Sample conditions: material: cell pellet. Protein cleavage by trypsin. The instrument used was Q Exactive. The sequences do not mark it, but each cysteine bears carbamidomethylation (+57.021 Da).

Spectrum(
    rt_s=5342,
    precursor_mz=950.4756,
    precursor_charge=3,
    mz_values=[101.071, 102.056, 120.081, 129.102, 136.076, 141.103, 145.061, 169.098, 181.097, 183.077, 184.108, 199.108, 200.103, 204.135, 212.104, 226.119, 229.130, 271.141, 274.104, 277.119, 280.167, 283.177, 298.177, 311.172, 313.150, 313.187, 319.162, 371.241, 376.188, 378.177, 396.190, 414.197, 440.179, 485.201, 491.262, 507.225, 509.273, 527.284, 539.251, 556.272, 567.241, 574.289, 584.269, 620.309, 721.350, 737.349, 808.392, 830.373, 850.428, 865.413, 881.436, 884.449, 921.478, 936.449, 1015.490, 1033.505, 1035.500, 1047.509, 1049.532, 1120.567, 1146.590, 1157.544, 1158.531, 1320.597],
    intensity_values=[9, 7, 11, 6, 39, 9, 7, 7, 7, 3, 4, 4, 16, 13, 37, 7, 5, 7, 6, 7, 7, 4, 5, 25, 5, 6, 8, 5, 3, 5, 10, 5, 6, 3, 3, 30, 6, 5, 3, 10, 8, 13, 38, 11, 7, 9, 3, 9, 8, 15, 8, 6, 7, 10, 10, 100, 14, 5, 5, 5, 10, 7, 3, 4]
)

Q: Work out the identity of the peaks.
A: y2+ +GK = 204.135 | y3+ +D = 319.162 | y5+ +GM = 507.225 | y6+ +I = 620.309 | y7+ +T = 721.350 | y8+ +S = 808.392 | y9+ +G = 865.413 | y10+ +A = 936.449 | y11+ +P = 1033.505 | y12+ +L = 1146.590 | b2+ +SG = 145.061 | b3+ +E = 274.104 | b5+ +PN = 485.201 | b6+ +V = 584.269 | b9+ +PTV = 881.436 | b11+ +FE = 1157.544 | y1-H2O+ = 129.102 | y8-NH3++ = 396.190 | y11-H2O+ = 1015.490 | b6-NH3+ = 567.241 | a6+ = 556.272 | int(PA-CO) = 141.103 | int(PA) = 169.098 | int(PT-H2O) = 181.097 | int(PN-CO) = 184.108 | int(PT) = 199.108 | int(AQ) = 200.103 | int(PN) = 212.104 | int(PAG) = 226.119 | int(AQA) = 271.141 | int(FE) = 277.119 | int(VPT-H2O) = 280.167 | int(VPT) = 298.177 | int(PNV) = 311.172 | int(PAGS) = 313.150 | int(LAQ) = 313.187 | int(VFE) = 376.188 | int(PAGST) = 414.197 | int(PNVPT) = 509.273 | int(PAGSTI) = 527.284 | int(VFEY) = 539.251 | int(PTVFE) = 574.289 | int(PTVFEY) = 737.349 | immonium Q = 101.071 | immonium E = 102.056 | immonium F = 120.081 | immonium Y = 136.076

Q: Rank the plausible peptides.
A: SGEPNVPTVFEYLAQALPAGSTIGMDGK
P(correct): 0.99

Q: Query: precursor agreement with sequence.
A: By calculation the m/z is 950.4724, which means an error of +3.4 ppm.

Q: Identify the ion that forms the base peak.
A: m/z 1033.505 is y11+: the last 11 residues (PAGSTIGMDGK), charge 1+.